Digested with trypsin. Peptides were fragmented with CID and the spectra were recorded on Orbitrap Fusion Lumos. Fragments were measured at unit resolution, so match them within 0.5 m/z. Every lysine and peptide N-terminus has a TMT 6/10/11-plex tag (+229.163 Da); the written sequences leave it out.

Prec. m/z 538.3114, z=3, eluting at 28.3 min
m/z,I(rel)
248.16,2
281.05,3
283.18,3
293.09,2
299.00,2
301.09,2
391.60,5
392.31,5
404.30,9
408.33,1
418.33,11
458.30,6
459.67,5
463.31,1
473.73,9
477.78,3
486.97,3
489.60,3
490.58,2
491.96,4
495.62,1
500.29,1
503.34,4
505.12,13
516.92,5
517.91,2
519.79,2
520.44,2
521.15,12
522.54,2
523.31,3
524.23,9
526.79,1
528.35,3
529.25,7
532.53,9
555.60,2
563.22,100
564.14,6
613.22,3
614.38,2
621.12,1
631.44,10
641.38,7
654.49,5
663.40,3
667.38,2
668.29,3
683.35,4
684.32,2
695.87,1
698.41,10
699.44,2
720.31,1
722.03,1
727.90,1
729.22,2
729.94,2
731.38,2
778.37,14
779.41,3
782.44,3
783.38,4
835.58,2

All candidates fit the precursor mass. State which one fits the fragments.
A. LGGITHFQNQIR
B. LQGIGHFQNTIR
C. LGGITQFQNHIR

Choice B, LQGIGHFQNTIR.

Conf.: 0.99
Peak annotations: 563.22 = y10-NH3 2+ or y10-H2O 2+, 778.37 = y6, 418.33 = b6 2+, 631.44 = y5, 698.41 = b5, 532.53 = parent-H2O 3+, 641.38 = b4, 458.30 = y7 2+, 503.34 = y4, 528.35 = b3, 779.41 = y6 isotope, 663.40 = b10 2+, 699.44 = b5 isotope